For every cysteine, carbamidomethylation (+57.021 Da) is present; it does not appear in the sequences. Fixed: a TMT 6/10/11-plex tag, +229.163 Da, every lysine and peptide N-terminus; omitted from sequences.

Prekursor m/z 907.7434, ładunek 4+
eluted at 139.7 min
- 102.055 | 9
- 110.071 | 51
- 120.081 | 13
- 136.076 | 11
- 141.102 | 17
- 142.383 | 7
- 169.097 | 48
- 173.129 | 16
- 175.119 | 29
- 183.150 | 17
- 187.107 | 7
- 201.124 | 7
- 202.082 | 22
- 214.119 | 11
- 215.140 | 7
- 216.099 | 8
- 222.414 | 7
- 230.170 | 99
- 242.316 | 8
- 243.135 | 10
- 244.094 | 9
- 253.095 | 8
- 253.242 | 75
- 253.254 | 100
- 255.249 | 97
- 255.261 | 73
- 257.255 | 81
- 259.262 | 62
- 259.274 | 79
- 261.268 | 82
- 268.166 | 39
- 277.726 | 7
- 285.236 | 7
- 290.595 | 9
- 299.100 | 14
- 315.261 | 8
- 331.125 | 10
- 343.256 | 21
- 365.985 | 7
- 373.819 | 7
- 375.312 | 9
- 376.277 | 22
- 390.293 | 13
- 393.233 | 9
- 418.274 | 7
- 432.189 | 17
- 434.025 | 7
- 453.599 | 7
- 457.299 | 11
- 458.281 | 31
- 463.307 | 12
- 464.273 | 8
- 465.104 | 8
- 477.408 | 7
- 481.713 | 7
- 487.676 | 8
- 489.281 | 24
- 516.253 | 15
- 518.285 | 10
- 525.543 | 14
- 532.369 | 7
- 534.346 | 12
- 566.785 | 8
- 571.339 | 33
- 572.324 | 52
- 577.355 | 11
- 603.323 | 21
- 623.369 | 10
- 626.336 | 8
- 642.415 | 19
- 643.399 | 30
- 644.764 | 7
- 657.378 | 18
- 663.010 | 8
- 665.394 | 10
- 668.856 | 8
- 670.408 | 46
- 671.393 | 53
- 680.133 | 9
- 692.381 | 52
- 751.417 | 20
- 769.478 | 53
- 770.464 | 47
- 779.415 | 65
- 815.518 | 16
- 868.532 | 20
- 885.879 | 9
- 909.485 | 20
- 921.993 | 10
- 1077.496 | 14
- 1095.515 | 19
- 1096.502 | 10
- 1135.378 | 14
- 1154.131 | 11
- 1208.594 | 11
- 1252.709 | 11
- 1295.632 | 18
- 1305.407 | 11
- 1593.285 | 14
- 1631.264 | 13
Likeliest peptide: YAIDSHDQPIPAVIEIPSKDAPYDASK (highly likely, 90%)
Elemental formula: C156[13C]12H262N35[15N]3O50; Explained intensity: 18%; Protein: V-type proton ATPase subunit F (MGAL_10B055162, A0A8B6EJ15); Protein positions: 79-105; Organism: Mytilus galloprovincialis; Neutral mass: 3626.944 Da
Annotation: immonium E at 102.06 | immonium H at 110.07 | immonium Y at 136.08 | intact tag at 230.17 | y1 at 376.28 | b1 at 393.23 | y2 at 463.31 | b2 at 464.27 | b7^2+ at 516.25 | y3 at 534.35 | b3 at 577.36 | b4 at 692.38 | a5 at 751.42 | b5 at 779.42 | y6 at 909.49

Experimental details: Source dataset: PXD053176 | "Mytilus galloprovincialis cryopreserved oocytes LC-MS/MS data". The biological source of the sample is Mytilus galloprovincialis. Conditions of this sample: material: oocytes; multiplexed conditions: seawater control, DMSO 1.5 M, ethylene glycol 1.5 M, each cryoprotectant with flash freezing or monitored slow freezing; fraction: 4. Protease for the digest: trypsin. Run on LTQ Orbitrap Elite.